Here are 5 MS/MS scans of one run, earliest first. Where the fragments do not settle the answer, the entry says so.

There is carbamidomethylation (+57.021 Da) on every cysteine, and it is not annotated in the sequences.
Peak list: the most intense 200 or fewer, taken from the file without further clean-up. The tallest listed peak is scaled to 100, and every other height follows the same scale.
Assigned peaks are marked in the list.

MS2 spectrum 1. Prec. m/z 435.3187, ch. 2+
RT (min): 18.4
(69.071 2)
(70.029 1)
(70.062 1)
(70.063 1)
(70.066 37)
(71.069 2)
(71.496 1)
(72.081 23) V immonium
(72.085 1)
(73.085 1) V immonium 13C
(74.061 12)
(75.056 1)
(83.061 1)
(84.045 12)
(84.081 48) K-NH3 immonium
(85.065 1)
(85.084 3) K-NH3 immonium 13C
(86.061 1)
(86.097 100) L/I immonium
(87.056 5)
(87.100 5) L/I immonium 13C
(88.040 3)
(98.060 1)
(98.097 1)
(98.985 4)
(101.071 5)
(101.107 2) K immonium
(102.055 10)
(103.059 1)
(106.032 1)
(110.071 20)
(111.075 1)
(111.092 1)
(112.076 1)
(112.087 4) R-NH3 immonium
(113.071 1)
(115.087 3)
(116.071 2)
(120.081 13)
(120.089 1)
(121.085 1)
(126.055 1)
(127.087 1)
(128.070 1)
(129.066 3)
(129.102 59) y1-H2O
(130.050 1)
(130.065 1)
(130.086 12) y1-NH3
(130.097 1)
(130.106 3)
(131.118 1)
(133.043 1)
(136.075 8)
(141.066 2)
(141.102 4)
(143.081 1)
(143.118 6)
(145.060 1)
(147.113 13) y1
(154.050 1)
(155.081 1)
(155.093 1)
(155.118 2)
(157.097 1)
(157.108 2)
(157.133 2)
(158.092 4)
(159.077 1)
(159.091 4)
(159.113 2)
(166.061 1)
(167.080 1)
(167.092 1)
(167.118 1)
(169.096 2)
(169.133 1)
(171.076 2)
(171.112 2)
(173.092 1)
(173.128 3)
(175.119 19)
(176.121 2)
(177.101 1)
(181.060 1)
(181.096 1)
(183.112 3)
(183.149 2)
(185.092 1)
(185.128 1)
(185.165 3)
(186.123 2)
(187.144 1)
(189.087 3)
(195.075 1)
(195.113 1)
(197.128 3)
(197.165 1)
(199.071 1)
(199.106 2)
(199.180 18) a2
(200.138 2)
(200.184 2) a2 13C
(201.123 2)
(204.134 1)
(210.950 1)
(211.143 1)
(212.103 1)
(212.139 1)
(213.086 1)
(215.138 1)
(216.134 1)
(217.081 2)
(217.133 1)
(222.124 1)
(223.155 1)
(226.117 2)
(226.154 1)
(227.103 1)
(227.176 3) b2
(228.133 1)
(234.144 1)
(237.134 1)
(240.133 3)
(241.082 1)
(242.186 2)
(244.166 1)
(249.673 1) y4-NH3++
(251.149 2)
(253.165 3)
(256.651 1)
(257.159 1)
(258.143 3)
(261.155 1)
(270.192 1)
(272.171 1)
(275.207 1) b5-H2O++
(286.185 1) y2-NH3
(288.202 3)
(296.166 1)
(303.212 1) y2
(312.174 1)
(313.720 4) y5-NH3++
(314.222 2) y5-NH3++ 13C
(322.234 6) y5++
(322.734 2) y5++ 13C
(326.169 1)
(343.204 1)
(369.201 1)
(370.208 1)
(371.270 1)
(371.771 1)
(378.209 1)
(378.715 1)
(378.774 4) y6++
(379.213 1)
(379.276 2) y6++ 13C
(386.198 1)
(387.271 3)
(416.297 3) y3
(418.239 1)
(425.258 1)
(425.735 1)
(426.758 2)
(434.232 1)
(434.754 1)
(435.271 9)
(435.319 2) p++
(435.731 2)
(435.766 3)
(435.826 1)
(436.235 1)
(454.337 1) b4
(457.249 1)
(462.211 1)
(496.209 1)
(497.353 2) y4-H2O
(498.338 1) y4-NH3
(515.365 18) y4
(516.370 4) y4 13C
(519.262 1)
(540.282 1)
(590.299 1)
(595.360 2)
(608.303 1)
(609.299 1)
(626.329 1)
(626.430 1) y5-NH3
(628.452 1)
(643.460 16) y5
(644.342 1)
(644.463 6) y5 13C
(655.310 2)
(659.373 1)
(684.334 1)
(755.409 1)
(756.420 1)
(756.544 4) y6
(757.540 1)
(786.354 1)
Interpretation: ILKVIRK - 0.50; else LLKVIRK - 0.50
Measured neutral mass: 868.623 Da

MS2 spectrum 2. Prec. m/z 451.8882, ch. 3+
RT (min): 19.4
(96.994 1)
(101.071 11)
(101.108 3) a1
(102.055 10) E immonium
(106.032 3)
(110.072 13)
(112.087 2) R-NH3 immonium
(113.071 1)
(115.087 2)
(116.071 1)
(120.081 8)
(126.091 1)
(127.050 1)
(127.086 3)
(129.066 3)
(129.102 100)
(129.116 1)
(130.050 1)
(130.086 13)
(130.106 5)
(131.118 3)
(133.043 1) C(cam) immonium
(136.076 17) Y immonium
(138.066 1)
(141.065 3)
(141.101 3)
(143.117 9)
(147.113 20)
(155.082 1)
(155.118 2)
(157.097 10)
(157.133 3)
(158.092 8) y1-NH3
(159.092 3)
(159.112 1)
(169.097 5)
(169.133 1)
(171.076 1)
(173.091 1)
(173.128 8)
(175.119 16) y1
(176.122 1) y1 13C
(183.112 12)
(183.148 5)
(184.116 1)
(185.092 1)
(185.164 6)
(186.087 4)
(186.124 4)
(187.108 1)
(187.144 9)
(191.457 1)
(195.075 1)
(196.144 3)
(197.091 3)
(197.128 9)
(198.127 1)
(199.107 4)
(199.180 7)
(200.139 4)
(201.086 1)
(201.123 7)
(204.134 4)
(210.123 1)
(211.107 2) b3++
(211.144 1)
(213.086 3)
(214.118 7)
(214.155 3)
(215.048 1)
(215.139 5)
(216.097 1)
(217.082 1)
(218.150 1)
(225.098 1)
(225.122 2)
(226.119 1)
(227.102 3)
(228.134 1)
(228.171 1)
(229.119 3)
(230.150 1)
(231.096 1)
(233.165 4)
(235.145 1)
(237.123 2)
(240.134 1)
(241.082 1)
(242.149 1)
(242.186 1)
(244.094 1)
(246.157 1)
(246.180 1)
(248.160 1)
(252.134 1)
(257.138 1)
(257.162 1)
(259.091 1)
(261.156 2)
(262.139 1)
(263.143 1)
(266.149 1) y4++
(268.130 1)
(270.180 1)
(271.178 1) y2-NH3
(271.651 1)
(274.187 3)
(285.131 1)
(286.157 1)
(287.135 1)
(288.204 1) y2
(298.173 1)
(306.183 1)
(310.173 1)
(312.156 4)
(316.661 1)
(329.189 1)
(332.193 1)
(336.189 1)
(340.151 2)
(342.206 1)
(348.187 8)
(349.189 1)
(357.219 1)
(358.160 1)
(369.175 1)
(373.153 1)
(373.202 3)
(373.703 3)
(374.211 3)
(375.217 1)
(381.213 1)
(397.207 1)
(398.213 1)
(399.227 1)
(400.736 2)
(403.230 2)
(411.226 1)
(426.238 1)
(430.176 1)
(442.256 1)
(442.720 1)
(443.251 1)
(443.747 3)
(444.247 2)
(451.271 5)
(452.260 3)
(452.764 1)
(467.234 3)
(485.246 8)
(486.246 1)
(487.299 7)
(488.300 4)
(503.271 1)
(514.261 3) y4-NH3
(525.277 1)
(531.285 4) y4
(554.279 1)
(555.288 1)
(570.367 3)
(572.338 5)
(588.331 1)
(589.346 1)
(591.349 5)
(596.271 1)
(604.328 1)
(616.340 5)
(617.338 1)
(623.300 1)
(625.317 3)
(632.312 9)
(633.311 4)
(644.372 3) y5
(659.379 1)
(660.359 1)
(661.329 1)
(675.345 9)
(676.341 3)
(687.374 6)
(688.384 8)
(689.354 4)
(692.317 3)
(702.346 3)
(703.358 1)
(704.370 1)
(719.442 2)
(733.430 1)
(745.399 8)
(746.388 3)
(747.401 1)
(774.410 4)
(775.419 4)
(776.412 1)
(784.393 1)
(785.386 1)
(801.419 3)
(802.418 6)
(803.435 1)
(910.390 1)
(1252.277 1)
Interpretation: KYECELENLR - 0.90
Measured neutral mass: 1352.643 Da

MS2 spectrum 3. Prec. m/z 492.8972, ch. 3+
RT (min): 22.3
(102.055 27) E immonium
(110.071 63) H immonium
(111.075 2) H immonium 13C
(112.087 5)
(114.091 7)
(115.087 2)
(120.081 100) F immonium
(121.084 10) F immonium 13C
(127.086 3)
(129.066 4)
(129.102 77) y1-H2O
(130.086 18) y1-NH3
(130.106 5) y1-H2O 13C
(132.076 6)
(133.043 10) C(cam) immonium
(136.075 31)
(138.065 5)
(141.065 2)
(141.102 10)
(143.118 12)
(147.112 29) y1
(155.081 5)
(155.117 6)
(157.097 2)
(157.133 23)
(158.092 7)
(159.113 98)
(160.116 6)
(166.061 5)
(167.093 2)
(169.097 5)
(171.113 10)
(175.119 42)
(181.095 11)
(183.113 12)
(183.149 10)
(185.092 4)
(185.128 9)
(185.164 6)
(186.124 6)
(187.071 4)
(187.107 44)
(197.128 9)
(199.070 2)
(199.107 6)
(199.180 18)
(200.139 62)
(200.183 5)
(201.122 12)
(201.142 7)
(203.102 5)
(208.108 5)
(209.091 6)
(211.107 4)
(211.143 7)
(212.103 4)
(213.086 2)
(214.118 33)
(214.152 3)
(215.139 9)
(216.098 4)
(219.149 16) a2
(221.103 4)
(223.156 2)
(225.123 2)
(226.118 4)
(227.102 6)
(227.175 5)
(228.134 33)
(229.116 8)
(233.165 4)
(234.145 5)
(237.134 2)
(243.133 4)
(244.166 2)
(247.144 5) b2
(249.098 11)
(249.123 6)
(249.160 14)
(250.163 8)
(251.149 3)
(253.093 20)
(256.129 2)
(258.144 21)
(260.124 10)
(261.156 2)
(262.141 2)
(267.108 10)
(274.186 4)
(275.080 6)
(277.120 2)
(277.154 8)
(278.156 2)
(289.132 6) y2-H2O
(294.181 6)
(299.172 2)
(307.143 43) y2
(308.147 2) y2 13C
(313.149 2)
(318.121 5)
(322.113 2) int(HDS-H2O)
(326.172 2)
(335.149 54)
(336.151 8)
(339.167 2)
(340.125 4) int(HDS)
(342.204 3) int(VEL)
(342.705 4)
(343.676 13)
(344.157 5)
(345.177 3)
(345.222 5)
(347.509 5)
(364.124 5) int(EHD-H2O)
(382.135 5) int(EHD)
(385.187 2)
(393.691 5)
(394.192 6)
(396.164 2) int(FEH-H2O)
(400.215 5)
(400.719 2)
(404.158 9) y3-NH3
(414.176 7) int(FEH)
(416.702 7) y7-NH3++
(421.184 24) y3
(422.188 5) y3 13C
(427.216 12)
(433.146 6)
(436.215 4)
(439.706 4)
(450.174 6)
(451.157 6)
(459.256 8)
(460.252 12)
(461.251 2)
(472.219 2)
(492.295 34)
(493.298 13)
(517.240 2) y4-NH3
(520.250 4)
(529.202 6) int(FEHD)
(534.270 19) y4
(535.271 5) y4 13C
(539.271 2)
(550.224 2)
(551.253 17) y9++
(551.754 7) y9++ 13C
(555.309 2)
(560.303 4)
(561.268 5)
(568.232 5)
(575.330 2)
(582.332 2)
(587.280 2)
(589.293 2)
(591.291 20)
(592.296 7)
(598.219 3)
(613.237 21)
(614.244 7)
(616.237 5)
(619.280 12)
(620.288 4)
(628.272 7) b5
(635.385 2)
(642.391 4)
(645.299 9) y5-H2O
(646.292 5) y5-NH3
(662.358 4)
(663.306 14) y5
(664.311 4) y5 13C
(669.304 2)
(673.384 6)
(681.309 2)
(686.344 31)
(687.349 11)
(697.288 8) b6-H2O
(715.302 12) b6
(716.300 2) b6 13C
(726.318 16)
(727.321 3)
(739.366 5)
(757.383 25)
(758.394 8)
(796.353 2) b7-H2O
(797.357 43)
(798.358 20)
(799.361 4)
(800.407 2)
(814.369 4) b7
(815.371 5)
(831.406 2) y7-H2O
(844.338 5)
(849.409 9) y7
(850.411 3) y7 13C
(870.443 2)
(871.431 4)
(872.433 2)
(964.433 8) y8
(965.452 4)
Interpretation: VFEHDSVELNCK - 0.99
Measured neutral mass: 1475.670 Da

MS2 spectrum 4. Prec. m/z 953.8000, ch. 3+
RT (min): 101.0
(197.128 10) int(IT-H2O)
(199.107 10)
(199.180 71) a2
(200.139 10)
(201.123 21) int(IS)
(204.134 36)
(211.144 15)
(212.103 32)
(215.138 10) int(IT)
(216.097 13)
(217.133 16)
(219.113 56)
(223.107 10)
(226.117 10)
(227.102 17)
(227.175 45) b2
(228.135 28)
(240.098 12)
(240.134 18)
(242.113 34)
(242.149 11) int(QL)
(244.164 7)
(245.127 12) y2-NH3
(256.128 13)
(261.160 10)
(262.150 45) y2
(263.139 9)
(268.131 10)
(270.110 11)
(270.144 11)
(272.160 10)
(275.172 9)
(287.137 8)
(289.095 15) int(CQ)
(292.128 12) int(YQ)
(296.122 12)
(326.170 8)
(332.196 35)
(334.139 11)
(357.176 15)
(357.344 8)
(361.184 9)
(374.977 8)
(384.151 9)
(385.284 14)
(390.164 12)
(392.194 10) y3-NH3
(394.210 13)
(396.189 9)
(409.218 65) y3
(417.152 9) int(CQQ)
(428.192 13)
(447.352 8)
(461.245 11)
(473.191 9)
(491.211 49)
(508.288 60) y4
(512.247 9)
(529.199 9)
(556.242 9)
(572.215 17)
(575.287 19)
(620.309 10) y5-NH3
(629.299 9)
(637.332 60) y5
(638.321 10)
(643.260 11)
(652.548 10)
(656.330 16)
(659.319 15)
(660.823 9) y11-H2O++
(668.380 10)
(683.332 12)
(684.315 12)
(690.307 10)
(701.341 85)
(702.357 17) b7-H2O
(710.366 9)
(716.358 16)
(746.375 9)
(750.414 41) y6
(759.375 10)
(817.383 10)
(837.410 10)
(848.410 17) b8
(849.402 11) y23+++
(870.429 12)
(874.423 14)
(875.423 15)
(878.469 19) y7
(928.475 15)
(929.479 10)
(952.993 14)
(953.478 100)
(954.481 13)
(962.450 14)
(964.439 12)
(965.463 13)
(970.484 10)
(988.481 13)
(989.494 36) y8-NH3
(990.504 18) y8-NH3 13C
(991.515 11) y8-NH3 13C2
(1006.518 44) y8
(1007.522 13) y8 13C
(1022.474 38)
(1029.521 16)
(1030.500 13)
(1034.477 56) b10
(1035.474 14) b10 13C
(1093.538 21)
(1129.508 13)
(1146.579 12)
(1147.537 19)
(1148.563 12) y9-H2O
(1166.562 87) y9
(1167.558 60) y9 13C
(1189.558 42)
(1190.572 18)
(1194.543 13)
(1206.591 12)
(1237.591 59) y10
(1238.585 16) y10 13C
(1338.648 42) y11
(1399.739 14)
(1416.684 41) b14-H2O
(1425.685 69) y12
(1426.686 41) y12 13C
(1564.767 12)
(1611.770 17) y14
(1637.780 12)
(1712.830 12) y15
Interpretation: LISDAGYQGEITSVSTACQQLEVFSR - 0.99
Measured neutral mass: 2858.378 Da

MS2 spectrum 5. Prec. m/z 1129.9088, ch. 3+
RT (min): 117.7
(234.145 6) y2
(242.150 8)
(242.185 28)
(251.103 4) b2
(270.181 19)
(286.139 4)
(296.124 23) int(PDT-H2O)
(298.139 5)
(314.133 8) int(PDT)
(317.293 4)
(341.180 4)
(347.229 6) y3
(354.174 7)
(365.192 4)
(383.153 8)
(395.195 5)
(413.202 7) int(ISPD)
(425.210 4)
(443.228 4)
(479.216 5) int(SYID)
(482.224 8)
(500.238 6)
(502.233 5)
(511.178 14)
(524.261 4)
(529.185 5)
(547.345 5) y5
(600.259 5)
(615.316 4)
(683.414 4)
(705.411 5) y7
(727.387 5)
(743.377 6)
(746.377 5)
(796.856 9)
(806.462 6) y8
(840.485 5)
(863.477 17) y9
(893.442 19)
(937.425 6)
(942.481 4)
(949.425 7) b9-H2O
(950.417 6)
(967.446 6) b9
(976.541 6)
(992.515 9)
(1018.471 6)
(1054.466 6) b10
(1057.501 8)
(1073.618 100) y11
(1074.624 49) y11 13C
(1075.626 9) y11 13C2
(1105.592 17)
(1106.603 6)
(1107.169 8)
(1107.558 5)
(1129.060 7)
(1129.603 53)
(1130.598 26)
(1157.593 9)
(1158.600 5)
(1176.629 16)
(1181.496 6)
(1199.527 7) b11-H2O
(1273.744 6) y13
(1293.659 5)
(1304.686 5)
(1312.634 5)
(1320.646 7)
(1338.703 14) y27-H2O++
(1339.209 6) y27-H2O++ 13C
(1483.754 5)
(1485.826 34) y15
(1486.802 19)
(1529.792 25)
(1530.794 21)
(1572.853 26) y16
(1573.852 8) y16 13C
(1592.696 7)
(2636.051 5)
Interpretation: YSLNTDSSVSYIDSAVISPDTVPLGTGTSILSK - 0.90
Measured neutral mass: 3386.705 Da

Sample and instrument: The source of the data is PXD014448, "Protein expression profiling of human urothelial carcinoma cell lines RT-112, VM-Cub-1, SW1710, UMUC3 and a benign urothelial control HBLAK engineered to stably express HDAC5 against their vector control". The sample was obtained from Homo sapiens. Cells lysed in urea/thiourea/CHAPS buffer, proteins stacked in acrylamide gel, in-gel trypsin digestion; label-free LC-MS on Ultimate 3000 RSLC with 2 h gradient and Q Exactive Plus, data-dependent top10; MaxQuant LFQ. Experimental condition: strain: UM-UC-3; material: cultured cells; genotype: empty vector control; health: urothelial carcinoma; medium: DMEM GlutaMAX with 10% fetal calf serum. The peptides come from proteins digested with trypsin. MS2 fragmentation method: HCD.